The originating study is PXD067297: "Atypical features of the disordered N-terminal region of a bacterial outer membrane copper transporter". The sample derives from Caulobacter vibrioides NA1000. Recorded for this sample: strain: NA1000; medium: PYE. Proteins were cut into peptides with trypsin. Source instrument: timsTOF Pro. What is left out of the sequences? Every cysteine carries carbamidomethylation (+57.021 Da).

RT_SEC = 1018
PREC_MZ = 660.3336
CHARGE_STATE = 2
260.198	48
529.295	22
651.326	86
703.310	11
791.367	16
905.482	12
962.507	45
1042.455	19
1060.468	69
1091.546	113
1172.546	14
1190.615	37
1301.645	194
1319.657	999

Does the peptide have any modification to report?
None.

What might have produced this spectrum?
1. EVEGGYRPGDLK (99%)

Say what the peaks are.
m/z 260.198: y2
m/z 529.295: y5
m/z 651.326: precursor-H2O++
m/z 791.367: b7
m/z 905.482: y8
m/z 962.507: y9
m/z 1042.455: b10-H2O
m/z 1060.468: b10
m/z 1091.546: y10
m/z 1190.615: y11
m/z 1319.657: precursor

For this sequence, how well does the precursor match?
The theoretical value, m/z 660.3331, yields a relative error of +0.7 ppm.

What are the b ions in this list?
b7 and b10.

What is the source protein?
Outer membrane protein (CCNA_03609, A0A0H3CCM9), residues 82 to 93.

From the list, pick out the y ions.
y2, y5, y8, y9, y10 and y11.